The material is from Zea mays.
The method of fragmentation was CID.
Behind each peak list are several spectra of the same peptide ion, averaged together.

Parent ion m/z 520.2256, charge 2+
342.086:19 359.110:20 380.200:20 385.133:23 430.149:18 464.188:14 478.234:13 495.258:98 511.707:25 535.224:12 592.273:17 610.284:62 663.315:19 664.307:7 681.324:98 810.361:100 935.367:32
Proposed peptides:
#1 DNEADPNHK 0.99
Modified residues: none
Calculated mass: 1038.4367 Da
Intensity explained: 89%
Bonds covered: 4 of 8
Fragment ions:
342.09 → b3-NH3+
359.11 → b3+
380.20 → y3-H2O+
430.15 → b4+
464.19 → int. DPNH
478.23 → y4-NH3+
495.26 → y4+
511.71 → precursor-NH3++
592.27 → y5-H2O+
610.28 → y5+
663.32 → y6-H2O+
664.31 → y6-H2O+ 13C
681.32 → y6+
810.36 → y7+